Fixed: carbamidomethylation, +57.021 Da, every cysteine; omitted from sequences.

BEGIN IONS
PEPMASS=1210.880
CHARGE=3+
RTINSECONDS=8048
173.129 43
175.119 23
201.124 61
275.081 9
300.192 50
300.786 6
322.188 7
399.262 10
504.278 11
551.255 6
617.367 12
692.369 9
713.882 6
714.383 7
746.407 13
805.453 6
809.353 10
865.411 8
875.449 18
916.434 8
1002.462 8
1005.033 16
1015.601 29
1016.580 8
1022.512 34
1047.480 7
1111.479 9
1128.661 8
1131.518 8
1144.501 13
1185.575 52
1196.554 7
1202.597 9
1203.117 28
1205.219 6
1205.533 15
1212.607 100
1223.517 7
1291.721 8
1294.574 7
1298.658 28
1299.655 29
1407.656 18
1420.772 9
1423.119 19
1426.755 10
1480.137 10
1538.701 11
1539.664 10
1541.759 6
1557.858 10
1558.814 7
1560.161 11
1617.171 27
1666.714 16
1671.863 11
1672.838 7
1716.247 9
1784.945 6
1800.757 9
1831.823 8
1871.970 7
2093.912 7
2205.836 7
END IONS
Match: TVVVNCNPETVSTDFDECDKLYFEELSLER + a sodium ion in place of a proton (+21.982 Da) (site open)
Certainty: 0.90
From protein: Carbamoyl-phosphate synthase [ammonia], mitochondrial (Cps1, P07756)
Location: 1010-1039
Organism: Rattus norvegicus
Neutral mass: 3629.618 Da
Identified fragments: 173.129 = a2, 175.119 = y1, 201.124 = b2, 275.081 = int NC, 300.192 = b3, 399.262 = b4, 504.278 = y4, 617.367 = y5, 713.882 = y11(2+), 714.383 = y11(2+)+i, 746.407 = y6, 875.449 = y7, 1022.512 = y8, 1185.575 = y9, 1205.219 = p-NH3(3+), 1223.517 = b21(2+), 1298.658 = y10, 1299.655 = y10+i, 1426.755 = y11, 1538.701 = b14, 1541.759 = y12, 1800.757 = b16

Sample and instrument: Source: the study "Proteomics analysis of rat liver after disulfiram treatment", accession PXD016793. The origin of the sample is Rattus norvegicus. Conditions of this sample: strain: Sprague-Dawley; material: liver; treatment: disulfiram; dose: 100 mg/kg body weight; medium: standard diet; time: 12 weeks. enzyme=trypsin. Precursors were fragmented using HCD; instrument: Q Exactive.